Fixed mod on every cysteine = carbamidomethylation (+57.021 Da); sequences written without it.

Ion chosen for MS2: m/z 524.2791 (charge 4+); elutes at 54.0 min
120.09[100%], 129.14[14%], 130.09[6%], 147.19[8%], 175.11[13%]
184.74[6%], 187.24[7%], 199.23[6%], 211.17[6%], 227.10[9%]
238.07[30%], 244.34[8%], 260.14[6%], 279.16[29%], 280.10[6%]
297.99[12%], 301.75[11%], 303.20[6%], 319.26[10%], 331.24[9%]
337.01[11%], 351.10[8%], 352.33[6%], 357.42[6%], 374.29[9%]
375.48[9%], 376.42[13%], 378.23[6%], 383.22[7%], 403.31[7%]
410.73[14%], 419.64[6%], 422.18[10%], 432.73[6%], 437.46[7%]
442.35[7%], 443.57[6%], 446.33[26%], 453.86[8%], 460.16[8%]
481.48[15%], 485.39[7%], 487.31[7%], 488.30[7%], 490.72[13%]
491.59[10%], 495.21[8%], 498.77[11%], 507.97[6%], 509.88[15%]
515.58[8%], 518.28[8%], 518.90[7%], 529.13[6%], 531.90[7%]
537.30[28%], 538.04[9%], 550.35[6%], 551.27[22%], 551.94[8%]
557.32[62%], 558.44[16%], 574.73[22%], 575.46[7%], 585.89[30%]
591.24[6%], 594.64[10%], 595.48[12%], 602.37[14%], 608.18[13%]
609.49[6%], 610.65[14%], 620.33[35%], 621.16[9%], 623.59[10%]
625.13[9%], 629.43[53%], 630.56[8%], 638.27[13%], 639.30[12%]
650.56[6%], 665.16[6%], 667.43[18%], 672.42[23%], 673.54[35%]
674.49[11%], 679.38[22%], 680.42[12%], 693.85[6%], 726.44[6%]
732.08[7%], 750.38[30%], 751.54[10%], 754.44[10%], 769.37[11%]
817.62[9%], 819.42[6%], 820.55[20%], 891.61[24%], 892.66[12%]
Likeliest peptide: GRIPGSVSHPLSSFDPEALK
Match confidence: 99%
Modifications: none | Elemental formula: C93H148N26O29 | Mass error: -1.6 ppm | Explained intensity: 38% | Measured neutral mass: 2093.087 Da | Residues the ladder does not order: G1-G5, P10-S13, P16-E17
Peak identities: 147.19 [y1 +K] | 260.14 [y2 +L] | 331.24 [y3 +A] | 557.32 [y5 +PE] | 672.42 [y6 +D] | 819.42 [y7 +F] | 602.37 [y11^2] | 509.88 [y14^3 +VSH] | 481.48 [b5] | 667.43 [b7 +SV] | 754.44 [b8 +S] | 891.61 [b9 +H] | 446.33 [b9^2] | 769.37 [b15^2] | 129.14 [y1-18] | 442.35 [y4-18] | 550.35 [b6-18] | 585.89 [b12-18^2] | 629.43 [b13-18^2] | 551.27 [b11^2 or b6-17] | 120.09 [imm(F)] | 558.44 [y5 isotope] | 892.66 [b9 isotope]

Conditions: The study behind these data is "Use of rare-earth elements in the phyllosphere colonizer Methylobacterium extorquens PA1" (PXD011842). The sample material stems from Methylorubrum extorquens PA1. The digestion used trypsin. The mass spectrometer used was Orbitrap Fusion, with HCD as the fragmentation method. Fragment m/z values are accurate only to about 0.5.